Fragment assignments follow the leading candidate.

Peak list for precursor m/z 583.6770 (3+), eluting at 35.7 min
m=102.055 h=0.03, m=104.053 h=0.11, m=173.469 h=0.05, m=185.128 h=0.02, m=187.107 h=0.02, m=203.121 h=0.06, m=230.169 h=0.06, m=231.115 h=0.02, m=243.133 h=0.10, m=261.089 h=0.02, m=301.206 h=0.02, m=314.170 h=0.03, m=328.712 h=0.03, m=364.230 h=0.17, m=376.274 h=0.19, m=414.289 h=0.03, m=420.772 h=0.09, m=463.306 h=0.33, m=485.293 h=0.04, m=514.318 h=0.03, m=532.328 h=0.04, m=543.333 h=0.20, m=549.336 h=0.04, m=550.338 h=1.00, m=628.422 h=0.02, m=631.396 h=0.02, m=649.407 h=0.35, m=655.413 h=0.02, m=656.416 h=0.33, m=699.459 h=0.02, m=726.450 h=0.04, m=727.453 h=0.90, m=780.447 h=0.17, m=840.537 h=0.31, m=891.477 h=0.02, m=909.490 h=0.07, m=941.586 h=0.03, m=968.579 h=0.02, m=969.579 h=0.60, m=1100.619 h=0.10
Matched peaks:
| m/z | ion |
|---|---|
| 102.06 | immonium E |
| 104.05 | immonium M |
| 185.13 | int(IA) |
| 187.11 | int(VS) |
| 203.12 | int(MV-CO) |
| 230.17 | cleaved tag |
| 231.12 | int(MV) |
| 243.13 | int(LE) |
| 261.09 | int(EM) |
| 301.21 | b1 |
| 314.17 | int(EIA) |
| 376.27 | y1 |
| 414.29 | b2 |
| 463.31 | y2 |
| 532.33 | y3-H2O |
| 543.33 | b3 |
| 550.34 | y3 |
| 628.42 | a4 |
| 631.40 | y4-H2O |
| 649.41 | y4 |
| 656.42 | b4 |
| 699.46 | a5 |
| 727.45 | b5 |
| 780.45 | y5 |
| 840.54 | b6 |
| 891.48 | y6-H2O |
| 909.49 | y6 |
| 941.59 | a7 |
| 969.58 | b7 |
| 1100.62 | b8 |
Best hit: (+229.16)-ALEIALEMVSSK(+229.16) - 99%
Chemical formula: C72[13C]8H139N15[15N]2O23S; Precursor mass error: -3.9 ppm; Bonds covered: 11 of 11; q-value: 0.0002; Protein: Coatomer subunit beta (CTHT_0034860, G0S6G7); Protein's organism: Chaetomium thermophilum; Measured neutral mass: 1748.009 Da

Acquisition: Organism of origin: Thermochaetoides thermophila. Recorded for this sample: strain: CGMCC 3.17990; material: mycelium; medium: CCM medium; time: 3 days growth; temperature: 30, 50 and 55 °C mixed in one TMT set; fraction: 14. Protease: trypsin. Spectra from Q Exactive Plus, fragmentation method HCD.